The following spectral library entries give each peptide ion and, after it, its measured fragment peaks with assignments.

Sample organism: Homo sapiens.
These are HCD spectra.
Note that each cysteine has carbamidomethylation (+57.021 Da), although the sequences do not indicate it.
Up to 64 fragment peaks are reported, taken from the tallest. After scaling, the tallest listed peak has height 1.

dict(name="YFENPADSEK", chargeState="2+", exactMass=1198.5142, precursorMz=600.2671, Mz=[116.897, 120.081, 136.076, 141.104, 147.114, 157.431, 175.120, 178.798, 213.993, 232.004, 249.126, 250.514, 255.019, 256.005, 272.020, 273.031, 274.014, 277.120, 283.116, 283.145, 284.010, 284.123, 297.032, 311.140, 315.041, 323.656, 355.923, 363.188, 410.086, 440.183, 453.980, 454.979, 455.968, 465.967, 469.003, 471.992, 478.213, 478.979, 479.972, 481.914, 496.992, 500.198, 504.601, 507.975, 518.724, 520.994, 628.296, 646.305, 676.292, 760.355, 871.387, 872.366, 889.392, 1036.461, 1205.035], intensity=[0.016, 0.237, 0.641, 0.019, 0.048, 0.021, 0.029, 0.020, 0.065, 0.052, 0.029, 0.025, 0.120, 0.050, 0.031, 0.111, 0.123, 0.026, 0.051, 0.882, 0.429, 0.036, 0.102, 0.282, 1.000, 0.035, 0.029, 0.137, 0.031, 0.046, 0.032, 0.186, 0.066, 0.050, 0.032, 0.249, 0.027, 0.031, 0.054, 0.033, 0.366, 0.042, 0.034, 0.050, 0.034, 0.107, 0.044, 0.652, 0.030, 0.328, 0.209, 0.037, 0.622, 0.221, 0.039], label=["", "immonium F", "immonium Y", "", "y1", "", "", "", "", "", "int. FE-CO", "", "", "", "", "", "", "int. FE", "", "a2", "", "int. PAD", "", "b2", "", "y6++", "", "y3", "", "b3", "", "", "", "", "", "", "y4", "", "", "", "", "int. PADSE", "", "", "", "", "y6-H2O", "y6", "", "y7", "y8-H2O", "y8-NH3", "y8", "y9", ""])
Assignment confidence: near certain, 99%

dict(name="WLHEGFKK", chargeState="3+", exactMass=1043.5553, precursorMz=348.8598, Mz=[110.072, 115.055, 117.057, 120.081, 129.103, 130.066, 130.087, 132.081, 142.065, 144.081, 147.113, 158.060, 159.092, 166.061, 170.060, 177.102, 178.134, 222.103, 223.156, 226.155, 234.124, 244.167, 249.099, 251.151, 255.150, 257.198, 259.156, 267.109, 272.177, 275.208, 276.170, 284.010, 287.152, 304.177, 306.120, 364.207, 373.204, 380.194, 392.208, 420.203, 423.251, 437.221, 443.205, 451.246, 462.235, 471.197, 475.195, 479.300, 521.250, 549.241, 550.256, 566.319, 567.316, 572.321, 584.287, 590.332, 594.269, 599.295, 606.268, 608.345, 617.308, 622.267, 725.343, 753.345], intensity=[0.181, 0.034, 0.027, 0.212, 0.894, 0.097, 0.228, 0.309, 0.037, 0.032, 0.246, 0.073, 0.255, 0.073, 1.000, 0.028, 0.043, 0.030, 0.062, 0.052, 0.115, 0.051, 0.048, 0.291, 0.081, 0.048, 0.033, 0.082, 0.027, 0.041, 0.071, 0.049, 0.028, 0.102, 0.027, 0.032, 0.065, 0.055, 0.050, 0.079, 0.182, 0.025, 0.041, 0.373, 0.037, 0.055, 0.044, 0.080, 0.054, 0.057, 0.025, 0.046, 0.085, 0.025, 0.046, 0.090, 0.051, 0.054, 0.103, 0.102, 0.029, 0.025, 0.040, 0.032], label=["immonium H", "", "", "immonium F", "y1-H2O", "", "y1-NH3", "", "", "", "y1", "", "immonium W", "", "", "", "", "", "", "", "", "", "", "", "", "y2-H2O", "", "", "a2", "y2", "", "", "", "", "", "", "y6++", "int. LHE", "", "", "", "", "", "", "int. EGFK", "int. HEGF", "", "y4", "", "", "", "", "", "", "", "y5-H2O", "", "", "", "y5", "", "", "", ""])
Assignment confidence: near certain, 99%

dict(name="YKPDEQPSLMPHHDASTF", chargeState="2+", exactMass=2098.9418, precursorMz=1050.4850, Mz=[126.055, 127.039, 129.103, 138.055, 145.050, 163.060, 168.066, 185.093, 186.077, 204.087, 213.088, 235.120, 243.027, 254.151, 267.132, 292.166, 312.179, 324.132, 342.131, 359.157, 366.140, 367.197, 442.194, 470.190, 540.240, 558.249, 626.280, 633.283, 666.629, 677.296, 706.303, 728.322, 744.317, 761.351, 767.363, 780.864, 814.352, 822.365, 838.378, 865.390, 874.389, 886.893, 893.396, 896.396, 898.397, 904.905, 911.404, 968.954, 969.443, 1032.471, 1041.479, 1042.447, 1058.510, 1189.549, 1321.623, 1339.620, 1341.642, 1450.645, 1596.695, 1597.728, 1808.790, 1809.826, 1810.801, 2130.510], intensity=[0.039, 0.071, 0.654, 0.270, 0.150, 0.213, 0.137, 0.041, 0.060, 0.272, 0.215, 0.056, 0.077, 0.041, 0.038, 0.232, 0.066, 0.053, 0.259, 0.071, 0.063, 0.054, 0.055, 0.585, 0.039, 0.056, 0.069, 0.050, 0.040, 0.293, 0.040, 0.057, 0.116, 0.195, 0.065, 0.050, 0.203, 0.061, 0.053, 0.069, 0.065, 0.053, 0.060, 0.170, 0.166, 0.814, 1.000, 0.081, 0.073, 0.074, 0.082, 0.210, 0.139, 0.302, 0.066, 0.857, 0.151, 0.057, 0.075, 0.062, 0.296, 0.275, 0.059, 0.051], label=["", "", "", "", "", "", "", "int. PS", "", "", "int. PD", "int. PH", "", "", "y2", "b2", "", "int. HDA", "int. PDE", "", "", "", "int. EQPS", "int. PDEQ", "y5", "", "", "b5", "", "y6", "", "", "b6-NH3", "b6", "", "b13++", "y7", "", "b14++", "b15-NH3++", "", "", "y8-H2O", "y16-NH3++", "", "y16++", "y8", "y17++", "", "", "p-H2O++", "y9", "b9", "b10", "y12-H2O", "y12", "", "y13-NH3", "y14", "", "y16", "", "", ""])
Assignment confidence: near certain, 99%

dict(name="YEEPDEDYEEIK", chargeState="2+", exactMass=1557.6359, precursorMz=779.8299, Mz=[101.071, 102.055, 110.072, 120.081, 129.103, 130.087, 134.028, 136.076, 147.114, 175.120, 199.181, 209.093, 213.088, 215.140, 232.141, 249.124, 253.179, 258.146, 259.094, 260.199, 265.120, 276.157, 277.120, 279.099, 287.100, 293.115, 342.131, 369.190, 371.231, 372.194, 389.242, 390.204, 408.142, 414.200, 422.158, 434.168, 457.159, 485.239, 492.296, 493.298, 494.250, 502.325, 518.284, 568.193, 569.253, 620.224, 650.399, 681.353, 731.258, 749.263, 761.430, 796.377, 860.300, 878.311, 880.457, 908.454, 925.419, 1040.441, 1098.497, 1137.497, 1188.605, 1248.525, 1266.543, 1297.590], intensity=[0.145, 0.165, 0.225, 0.129, 0.393, 0.210, 0.062, 0.884, 0.452, 0.215, 0.065, 0.086, 0.080, 0.101, 0.079, 0.120, 0.118, 0.227, 0.142, 0.279, 1.000, 0.235, 0.440, 0.107, 0.284, 0.781, 0.127, 0.361, 0.077, 0.150, 0.274, 0.423, 0.130, 0.094, 0.189, 0.164, 0.202, 0.090, 0.221, 0.493, 0.073, 0.100, 0.106, 0.113, 0.129, 0.063, 0.094, 0.158, 0.074, 0.118, 0.246, 0.116, 0.073, 0.222, 0.069, 0.088, 0.119, 0.196, 0.081, 0.544, 0.094, 0.105, 0.100, 0.096], label=["", "immonium E", "", "", "y1-H2O", "y1-NH3", "", "immonium Y", "y1", "", "", "", "int. PD", "", "", "", "", "", "int. EE", "y2", "a2", "", "", "int. DY", "", "b2", "int. EPD", "", "y3-H2O", "", "y3", "", "int. EDY", "", "b3", "", "int. PDED", "", "", "", "", "", "y4", "", "y9++", "int. PDEDY", "", "y5", "", "int. PDEDYE", "", "y6", "b7-H2O", "b7", "", "", "y7", "y8", "", "y9", "", "y10-H2O", "y10", ""])
Assignment confidence: near certain, 99%